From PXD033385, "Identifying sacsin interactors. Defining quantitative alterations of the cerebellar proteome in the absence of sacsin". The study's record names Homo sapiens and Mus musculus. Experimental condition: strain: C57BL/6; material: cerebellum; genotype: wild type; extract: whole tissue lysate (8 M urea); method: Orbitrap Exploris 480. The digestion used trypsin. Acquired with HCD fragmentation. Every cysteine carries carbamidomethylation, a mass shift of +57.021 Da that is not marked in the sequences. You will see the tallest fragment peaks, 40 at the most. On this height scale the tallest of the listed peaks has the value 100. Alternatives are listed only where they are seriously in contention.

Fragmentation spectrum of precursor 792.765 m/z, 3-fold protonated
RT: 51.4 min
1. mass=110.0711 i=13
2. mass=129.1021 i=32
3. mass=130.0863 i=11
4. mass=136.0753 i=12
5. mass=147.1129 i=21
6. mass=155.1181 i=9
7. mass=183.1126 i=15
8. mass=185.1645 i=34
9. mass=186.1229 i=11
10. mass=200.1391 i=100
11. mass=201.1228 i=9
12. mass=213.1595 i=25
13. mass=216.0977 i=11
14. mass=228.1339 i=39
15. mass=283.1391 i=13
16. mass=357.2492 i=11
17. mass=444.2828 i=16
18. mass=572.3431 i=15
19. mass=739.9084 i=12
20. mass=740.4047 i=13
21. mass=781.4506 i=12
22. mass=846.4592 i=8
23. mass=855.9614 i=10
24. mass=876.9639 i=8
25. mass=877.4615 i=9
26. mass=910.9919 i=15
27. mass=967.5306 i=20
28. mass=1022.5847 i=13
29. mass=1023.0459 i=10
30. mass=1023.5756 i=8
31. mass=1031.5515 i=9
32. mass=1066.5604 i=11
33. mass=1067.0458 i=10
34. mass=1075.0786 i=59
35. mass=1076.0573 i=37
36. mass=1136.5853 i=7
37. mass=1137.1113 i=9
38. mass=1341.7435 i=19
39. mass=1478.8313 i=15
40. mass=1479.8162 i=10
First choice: NLSQIENVHGYVLQSHISPLK [90%]
PTMs: none
Calculated mass: 2375.2597 Da
Intensity explained: 79%
Precursor neutral mass: 2375.273 Da
Order not shown by the fragments: N1-L2, N7-V8, G10-V12, L13-Q14, S15-I17, P19-L20
Peak assignments:
147.11  y1
357.25  y3
444.28  y4
781.45  y7
1022.58  y9
1341.74  y12
1478.83  y13
739.91  y13++
846.46  y15++
910.99  y16++
967.53  y17++
1031.55  y18++
1075.08  y19++
228.13  b2
129.10  y1-H2O
130.09  y1-NH3
1023.05  y18-NH3++
1066.56  y19-NH3++
200.14  a2
183.11  internal LS-H2O
185.16  internal VL-CO
201.12  internal LS
213.16  internal VL
216.10  internal SQ
110.07  imm(H)
136.08  imm(Y)
740.40  y13++ M+1